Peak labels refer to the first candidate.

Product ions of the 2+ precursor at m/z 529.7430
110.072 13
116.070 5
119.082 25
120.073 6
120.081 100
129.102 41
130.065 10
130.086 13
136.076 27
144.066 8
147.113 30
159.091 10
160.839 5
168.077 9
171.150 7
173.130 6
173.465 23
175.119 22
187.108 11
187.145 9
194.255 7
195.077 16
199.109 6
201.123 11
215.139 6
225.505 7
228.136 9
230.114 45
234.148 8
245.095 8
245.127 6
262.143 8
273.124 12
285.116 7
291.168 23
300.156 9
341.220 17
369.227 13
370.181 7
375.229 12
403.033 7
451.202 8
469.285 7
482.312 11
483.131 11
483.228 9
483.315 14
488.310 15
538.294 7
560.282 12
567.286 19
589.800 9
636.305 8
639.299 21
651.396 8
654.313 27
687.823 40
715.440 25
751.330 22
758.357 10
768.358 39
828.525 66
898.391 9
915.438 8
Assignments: 147.11 = y1 +K, 234.15 = y2 +S, 291.17 = y3 +G, 567.29 = y5 +FE, 654.31 = y6 +S, 768.36 = y7 +N, 915.44 = y8 +F, 144.07 = b1 +[+42.0106]-T, 129.10 = y1-H2O, 130.09 = y1-NH3, 636.31 = y6-H2O, 751.33 = y7-NH3, 898.39 = y8-NH3, 273.12 = b2-H2O, 116.07 = a1, 120.08 = Imm-F
Suggested sequence: [+42.0106]-TFNSFEGSK
Match confidence: very strong, 99%
Precursor error: -0.2 ppm
From protein: E3 ubiquitin-protein ligase XIAP (XIAP, P98170)
Organism: Homo sapiens
Neutral mass: 1057.471 Da

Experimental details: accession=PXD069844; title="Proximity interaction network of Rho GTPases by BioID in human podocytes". The analysed material came from Homo sapiens. Sample conditions: material: immortalized podocytes, streptavidin pulldown; treatment: BioID bait Cdc42; genotype: wild type. Proteins were proteolysed with trypsin. Which instrument? Orbitrap Fusion.